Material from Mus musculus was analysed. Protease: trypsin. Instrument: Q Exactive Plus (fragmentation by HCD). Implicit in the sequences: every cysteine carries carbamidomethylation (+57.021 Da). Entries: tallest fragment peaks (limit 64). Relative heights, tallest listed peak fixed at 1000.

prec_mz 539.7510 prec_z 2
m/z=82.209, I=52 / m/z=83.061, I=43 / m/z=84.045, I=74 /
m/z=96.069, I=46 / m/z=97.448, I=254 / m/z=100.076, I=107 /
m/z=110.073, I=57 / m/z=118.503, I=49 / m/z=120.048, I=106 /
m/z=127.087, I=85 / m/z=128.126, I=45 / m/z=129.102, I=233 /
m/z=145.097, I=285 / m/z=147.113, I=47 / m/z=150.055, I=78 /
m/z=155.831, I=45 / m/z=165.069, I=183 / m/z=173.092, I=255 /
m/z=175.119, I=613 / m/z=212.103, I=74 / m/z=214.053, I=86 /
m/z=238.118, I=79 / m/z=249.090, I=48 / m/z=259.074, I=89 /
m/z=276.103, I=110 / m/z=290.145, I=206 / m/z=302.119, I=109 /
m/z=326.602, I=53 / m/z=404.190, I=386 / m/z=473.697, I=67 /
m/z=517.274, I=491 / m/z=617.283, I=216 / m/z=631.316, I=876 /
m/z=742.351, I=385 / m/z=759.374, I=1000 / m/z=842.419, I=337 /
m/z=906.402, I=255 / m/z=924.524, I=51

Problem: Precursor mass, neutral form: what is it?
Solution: 1077.487 Da, calculated as (m/z − 1.00728) × 2.

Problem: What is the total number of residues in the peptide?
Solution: It contains 9 residues.

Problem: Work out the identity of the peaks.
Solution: 175.12 (y1 +R); 290.15 (y2 +D); 404.19 (y3 +N); 517.27 (y4 +L); 631.32 (y5 +N); 759.37 (y6 +Q); 906.40 (y7 +M(ox)); 173.09 (b2 +AT); 742.35 (y6-17); 842.42 (y7-64); 302.12 (b3-18); 145.10 (a2); 249.09 (int TM(ox)); 276.10 (int M(ox)Q); 84.05 (immonium Q-17)

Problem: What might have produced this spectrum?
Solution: ATM(ox)QNLNDR (confidence 99%)

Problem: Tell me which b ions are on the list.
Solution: b2.

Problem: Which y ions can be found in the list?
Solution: y1, y2, y3, y4, y5, y6 and y7.